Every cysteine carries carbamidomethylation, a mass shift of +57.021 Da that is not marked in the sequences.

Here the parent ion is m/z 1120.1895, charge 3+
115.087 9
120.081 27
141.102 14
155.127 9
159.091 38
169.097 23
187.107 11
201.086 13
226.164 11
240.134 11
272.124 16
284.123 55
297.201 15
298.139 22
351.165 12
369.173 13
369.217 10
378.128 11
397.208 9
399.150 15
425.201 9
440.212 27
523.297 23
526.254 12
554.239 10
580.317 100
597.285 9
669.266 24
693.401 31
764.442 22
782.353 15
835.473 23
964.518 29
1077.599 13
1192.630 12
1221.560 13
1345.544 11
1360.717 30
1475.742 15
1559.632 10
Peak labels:
| m/z | ion |
|---|---|
| 155.127 | y1 +K(+8.01) |
| 226.164 | y2 +A |
| 297.201 | y3 +A |
| 523.297 | y5 +PE |
| 580.317 | y6 +G |
| 693.401 | y7 +I |
| 764.442 | y8 +A |
| 835.473 | y9 +A |
| 964.518 | y10 +E |
| 1077.599 | y11 +I |
| 1192.630 | y12 +D |
| 1360.717 | y14 +PA |
| 1475.742 | y15 +D |
| 201.086 | b2 +EA |
| 272.124 | b3 +A |
| 369.173 | b4 +P |
| 440.212 | b5 +A |
| 1221.560 | b12 |
| 351.165 | b4-H2O |
| 141.102 | internal AP-CO |
| 169.097 | internal AP |
| 240.134 | internal AAP |
| 284.123 | internal DPA |
| 298.139 | internal PEA |
| 378.128 | internal FDD |
| 397.208 | internal PADI |
| 399.150 | internal DPAD |
| 425.201 | internal PPTE |
| 526.254 | internal PADIE |
| 597.285 | internal PADIEA |
| 120.081 | imm F |
| 159.091 | imm W |
Proposed sequence: EAAPAPPTEEDIWFDDVDPADIEAAIGPEAAK(+8.01) (confidence 0.90)
Modifications: a heavy SILAC label on K32
Calculated monoisotopic mass: 3357.5656 Da
Mass error: -5.6 ppm
Intensity explained: 87%
From protein: RNA exonuclease 4 (REXO4, Q9GZR2)
Taxon: Homo sapiens
Observed mass: 3357.547 Da

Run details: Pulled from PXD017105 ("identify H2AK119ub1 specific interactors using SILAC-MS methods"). organism=Homo sapiens. Sample conditions: strain: HEK293T; material: nuclear extract pull-down; extract: mononucleosome pull-down, in-gel digest; bait: H2AK119ub1 mononucleosome and unmodified H2A mononucleosome mixed. Protein cleavage by trypsin. Instrument: Q Exactive, HCD.